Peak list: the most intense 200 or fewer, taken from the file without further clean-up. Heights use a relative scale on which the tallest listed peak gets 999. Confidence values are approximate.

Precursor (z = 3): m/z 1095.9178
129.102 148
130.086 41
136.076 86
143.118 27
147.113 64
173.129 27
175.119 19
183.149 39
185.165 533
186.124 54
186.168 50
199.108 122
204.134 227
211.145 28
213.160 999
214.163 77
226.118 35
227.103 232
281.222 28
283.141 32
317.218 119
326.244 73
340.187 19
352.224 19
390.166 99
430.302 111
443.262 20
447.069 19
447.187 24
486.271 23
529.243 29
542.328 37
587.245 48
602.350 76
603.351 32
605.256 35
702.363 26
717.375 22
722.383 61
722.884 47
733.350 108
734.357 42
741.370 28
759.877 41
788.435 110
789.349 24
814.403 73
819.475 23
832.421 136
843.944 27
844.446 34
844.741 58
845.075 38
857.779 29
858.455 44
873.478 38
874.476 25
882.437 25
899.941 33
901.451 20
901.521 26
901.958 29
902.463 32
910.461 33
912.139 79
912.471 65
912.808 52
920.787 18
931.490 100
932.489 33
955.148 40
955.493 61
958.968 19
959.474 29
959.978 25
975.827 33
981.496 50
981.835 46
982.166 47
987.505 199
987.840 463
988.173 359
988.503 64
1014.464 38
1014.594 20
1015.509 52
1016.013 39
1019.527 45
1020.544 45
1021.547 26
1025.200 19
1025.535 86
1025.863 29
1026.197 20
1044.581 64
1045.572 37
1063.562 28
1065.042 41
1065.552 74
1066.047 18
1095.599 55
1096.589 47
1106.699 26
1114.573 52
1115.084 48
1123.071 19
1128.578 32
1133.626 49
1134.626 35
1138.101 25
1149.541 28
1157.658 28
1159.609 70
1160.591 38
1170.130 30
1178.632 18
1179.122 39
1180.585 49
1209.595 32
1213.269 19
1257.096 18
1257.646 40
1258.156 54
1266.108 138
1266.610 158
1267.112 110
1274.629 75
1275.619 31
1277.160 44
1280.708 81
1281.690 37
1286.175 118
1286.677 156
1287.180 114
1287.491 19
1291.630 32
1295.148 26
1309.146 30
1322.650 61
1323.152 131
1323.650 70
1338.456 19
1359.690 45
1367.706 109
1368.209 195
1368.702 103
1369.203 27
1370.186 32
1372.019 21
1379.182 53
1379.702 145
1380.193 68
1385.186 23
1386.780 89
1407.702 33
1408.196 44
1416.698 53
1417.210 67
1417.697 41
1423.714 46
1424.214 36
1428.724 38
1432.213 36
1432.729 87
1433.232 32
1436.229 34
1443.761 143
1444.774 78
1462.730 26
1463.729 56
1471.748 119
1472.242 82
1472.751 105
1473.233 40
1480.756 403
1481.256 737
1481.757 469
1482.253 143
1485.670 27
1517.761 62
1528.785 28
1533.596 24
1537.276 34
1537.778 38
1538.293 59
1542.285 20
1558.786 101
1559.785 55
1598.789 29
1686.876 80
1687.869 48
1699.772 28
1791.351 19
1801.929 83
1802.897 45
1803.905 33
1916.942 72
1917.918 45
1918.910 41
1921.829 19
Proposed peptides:
1) VLLPEYGGTKVVLDDKDYFLFRDGDILGK - 99%
Mass error: -0.5 ppm
Protein match: 10 kDa heat shock protein, mitochondrial (HSPE1, P61604)
Protein positions: 71-99
Order not shown by the fragments: V1-L2, G7-T9, G24-D25
Interpreted peaks:
129.102 → y_1-H2O
130.086 → y_1-NH3
136.076 → imm Y
147.113 → y_1
183.149 → int LP-CO
185.165 → a_2
186.124 → y_2-H2O
186.168 → a_2 iso1
199.108 → int PE-CO
204.134 → y_2
211.145 → int LP
213.160 → b_2
214.163 → b_2 iso1
227.103 → int PE
317.218 → y_3
326.244 → b_3
340.187 → int LPE
390.166 → int PEY
430.302 → y_4
447.187 → int PEYG
602.350 → y_6
603.351 → y_6 iso1
605.256 → int PEYGGT
717.375 → y_7
722.383 → y_12²⁺
722.884 → y_12²⁺ iso1
843.944 → y_14²⁺
844.446 → y_14²⁺ iso1
873.478 → y_8
874.476 → y_8 iso1
901.451 → y_15²⁺
901.958 → y_15²⁺ iso1
902.463 → y_15²⁺ iso2
958.968 → y_16²⁺
959.474 → y_16²⁺ iso1
959.978 → y_16²⁺ iso2
987.505 → y_26³⁺
987.840 → y_26³⁺ iso1
988.173 → y_26³⁺ iso2
988.503 → y_26³⁺ iso3
1015.509 → y_17²⁺
1016.013 → y_17²⁺ iso1
1020.544 → y_9
1021.547 → y_9 iso1
1025.200 → y_27³⁺
1065.042 → y_18²⁺
1065.552 → y_18²⁺ iso1
1066.047 → y_18²⁺ iso2
1114.573 → y_19²⁺
1115.084 → y_19²⁺ iso1
1133.626 → y_10
1134.626 → y_10 iso1
1157.658 → b_11
1170.130 → y_20-NH3²⁺
1178.632 → y_20²⁺
1277.160 → y_23-H2O²⁺
1280.708 → y_11
1286.175 → y_23²⁺
1286.677 → y_23²⁺ iso1
1287.180 → y_23²⁺ iso2
1367.706 → y_24²⁺
1368.209 → y_24²⁺ iso1
1368.702 → y_24²⁺ iso2
1369.203 → y_24²⁺ iso3
1423.714 → y_25-NH3²⁺
1424.214 → y_25-NH3²⁺ iso1
1428.724 → b_25²⁺
1432.213 → y_25²⁺
1443.761 → y_12
1444.774 → y_12 iso1
1471.748 → y_26-H2O²⁺
1472.242 → y_26-H2O²⁺ iso1
1472.751 → y_26-H2O²⁺ iso2
1480.756 → y_26²⁺
1481.256 → y_26²⁺ iso1
1481.757 → y_26²⁺ iso2
1482.253 → y_26²⁺ iso3
1528.785 → y_27-NH3²⁺
1537.276 → y_27²⁺
1537.778 → y_27²⁺ iso1
1538.293 → y_27²⁺ iso2
1558.786 → y_13
1559.785 → y_13 iso1
1686.876 → y_14
1687.869 → y_14 iso1
1801.929 → y_15
1916.942 → y_16

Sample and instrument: Sample species: Homo sapiens. Experimental condition: clinical group: histologically normal; time: fetal; material: testis; extract: basic reversed-phase peptide fractionation; method: basic reversed-phase fractionation, LTQ Orbitrap Elite; fraction: 01. Cleaved with trypsin. The peptide ions were fragmented by HCD.